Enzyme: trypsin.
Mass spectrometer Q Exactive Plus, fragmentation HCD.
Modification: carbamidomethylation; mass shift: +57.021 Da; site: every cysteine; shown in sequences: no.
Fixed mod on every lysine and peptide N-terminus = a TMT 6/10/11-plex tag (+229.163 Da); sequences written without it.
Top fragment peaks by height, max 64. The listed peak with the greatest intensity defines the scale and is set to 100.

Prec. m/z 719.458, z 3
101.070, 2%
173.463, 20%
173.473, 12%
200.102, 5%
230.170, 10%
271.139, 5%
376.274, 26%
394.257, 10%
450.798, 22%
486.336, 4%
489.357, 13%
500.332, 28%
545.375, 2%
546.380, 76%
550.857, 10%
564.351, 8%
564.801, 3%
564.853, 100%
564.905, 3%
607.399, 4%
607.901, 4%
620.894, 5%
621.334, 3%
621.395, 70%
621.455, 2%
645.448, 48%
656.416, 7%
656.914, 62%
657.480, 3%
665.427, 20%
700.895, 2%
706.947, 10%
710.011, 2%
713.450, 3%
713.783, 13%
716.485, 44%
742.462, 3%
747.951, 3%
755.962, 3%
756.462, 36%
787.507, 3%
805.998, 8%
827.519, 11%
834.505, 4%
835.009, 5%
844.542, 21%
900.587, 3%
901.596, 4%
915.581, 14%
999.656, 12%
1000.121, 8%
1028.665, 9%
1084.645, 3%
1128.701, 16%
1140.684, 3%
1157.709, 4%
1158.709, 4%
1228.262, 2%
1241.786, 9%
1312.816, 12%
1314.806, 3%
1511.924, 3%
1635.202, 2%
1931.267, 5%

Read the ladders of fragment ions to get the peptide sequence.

Precursor at m/z 719.458 and 3+, hence neutral mass 2155.352 Da.

y ions, from the C-terminus, starting at water plus a proton (19.018):
y1 376.274: +357.256 = K(+229.16)
y2 489.357: +113.083 = L/I
y3 546.380: +57.023 = G
y4 645.448: +99.068 = V
y5 716.485: +71.037 = A
y6 844.542: +128.057 = Q
y7 915.581: +71.039 = A
y8 1028.665: +113.084 = L/I
y9 1157.709: +129.044 = E
From the final y ion to the full peptide (MH+): 998.65 = a stretch of undetermined residues

b-ion ladder, read starting at the N-terminus, from a single proton (1.007):
b ion 787.507: +786.500 = a stretch of undetermined residues
b ion 900.587: +113.080 = L/I
b ion 999.656: +99.069 = V
b ion 1128.701: +129.045 = E
b ion 1241.786: +113.085 = L/I
b ion 1312.816: +71.030 = A
b ion 1511.924: +199.108 = a gap that may be A + Q (this step gives no order)

Reading, N- to C-terminus: (786.500 Da)LVELAQAVGLK (unresolved stretches are given as masses). Any L could be I.

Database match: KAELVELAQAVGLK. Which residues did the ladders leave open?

The gap of 786.500 is [TMT6plex]-K[TMT6plex]AE, calculated 786.501.
Whole peptide: calculated 2155.355 Da, measured 2155.352.

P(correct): 99%
Fragment matches: b6^2 = 564.853 | y3 = 546.380 | b7^2 = 621.395 | b8^2 = 656.914 | y4 = 645.448 | y5 = 716.485 | b10^2 = 756.462 | b5^2 = 500.332 | y1 = 376.274 | b4^2 = 450.798 | y6 = 844.542 | b6 = 1128.701 | y7 = 915.581 | y2 = 489.357 | precursor-NH3^3 = 713.783 | b8 = 1312.816 | b5 = 999.656 | y6-NH3 = 827.519 | b3^2 = 394.257 | whole tag = 230.170 | y8 = 1028.665 | b7 = 1241.786 | b11^2 = 805.998 | AQA internal = 271.139 | b12^2 13C = 835.009 | AQ internal = 200.102 | y9 13C = 1158.709 | y9 = 1157.709 | b12^2 = 834.505 | b4 = 900.587 | b3 = 787.507 | b10-NH3^2 = 747.951 | precursor-H2O^3 = 713.450 | y9-NH3 = 1140.684 | b10 = 1511.924 | imm(Q) = 101.070